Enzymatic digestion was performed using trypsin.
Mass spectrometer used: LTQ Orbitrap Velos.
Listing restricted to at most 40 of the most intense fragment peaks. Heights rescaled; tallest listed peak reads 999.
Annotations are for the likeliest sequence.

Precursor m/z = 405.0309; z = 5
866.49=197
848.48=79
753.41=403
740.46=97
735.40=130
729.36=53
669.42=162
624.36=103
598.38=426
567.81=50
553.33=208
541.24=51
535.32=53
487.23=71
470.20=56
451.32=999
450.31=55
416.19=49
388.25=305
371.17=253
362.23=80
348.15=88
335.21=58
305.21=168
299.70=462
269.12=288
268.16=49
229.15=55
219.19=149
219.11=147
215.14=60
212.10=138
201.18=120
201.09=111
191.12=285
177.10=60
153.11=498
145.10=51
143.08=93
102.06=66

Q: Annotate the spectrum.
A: 451.32 is y(1)+, 299.70 is y(2)++, 598.38 is y(2)+, 753.41 is b(4)+, 269.12 is int(PNG), 191.12 is int(FA-CO), 553.33 is b(2)+, 866.49 is b(5)+, 305.21 is intact tag, 669.42 is y(3)+, 219.11 is int(FA), 212.10 is int(PN), 735.40 is b(4)-H2O+, 201.09 is int(AE), 624.36 is b(3)+, 740.46 is y(4)+, 143.08 is int(AA), 348.15 is int(FAE), 848.48 is b(5)-H2O+, 487.23 is int(PNGFA), 102.06 is imm E, 335.21 is y(3)++, 535.32 is b(2)-H2O+, 416.19 is int(PNGF)

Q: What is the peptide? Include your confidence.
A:
1) [+304.2054]-TFAEIPNGFAAFK[+304.2054] (0.99)

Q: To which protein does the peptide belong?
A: Protein fucoxanthin chlorophyll a/c protein (PTTT1_LOCUS28968, A0A8J9X526), residues 100 to 112; number of other genes with the same peptide: 1.